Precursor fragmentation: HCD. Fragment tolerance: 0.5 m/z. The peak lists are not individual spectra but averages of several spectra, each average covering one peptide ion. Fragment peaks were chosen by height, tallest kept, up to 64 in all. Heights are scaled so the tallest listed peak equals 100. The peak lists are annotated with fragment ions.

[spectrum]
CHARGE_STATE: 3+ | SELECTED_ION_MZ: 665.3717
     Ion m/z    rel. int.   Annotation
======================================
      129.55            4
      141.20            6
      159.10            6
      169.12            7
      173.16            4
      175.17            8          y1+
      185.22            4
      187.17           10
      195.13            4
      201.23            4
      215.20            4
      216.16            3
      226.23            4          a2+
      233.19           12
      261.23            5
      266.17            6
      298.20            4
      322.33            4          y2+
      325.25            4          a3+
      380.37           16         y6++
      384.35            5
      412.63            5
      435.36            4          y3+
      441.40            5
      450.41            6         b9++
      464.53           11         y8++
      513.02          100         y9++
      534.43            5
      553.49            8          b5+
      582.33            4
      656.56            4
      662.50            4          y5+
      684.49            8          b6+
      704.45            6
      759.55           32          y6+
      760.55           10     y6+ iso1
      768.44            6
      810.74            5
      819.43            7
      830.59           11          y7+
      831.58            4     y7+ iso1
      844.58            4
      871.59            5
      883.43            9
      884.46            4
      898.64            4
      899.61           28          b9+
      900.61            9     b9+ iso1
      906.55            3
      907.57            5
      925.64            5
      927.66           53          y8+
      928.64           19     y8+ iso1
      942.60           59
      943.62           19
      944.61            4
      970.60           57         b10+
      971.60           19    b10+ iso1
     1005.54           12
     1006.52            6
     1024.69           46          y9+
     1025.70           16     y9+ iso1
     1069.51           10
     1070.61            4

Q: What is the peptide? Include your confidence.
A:
* RPVTVMTGGAPPAPQVLFR, probability 99%

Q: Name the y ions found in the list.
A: y1, y2, y3, y5, y6, y7, y8 and y9.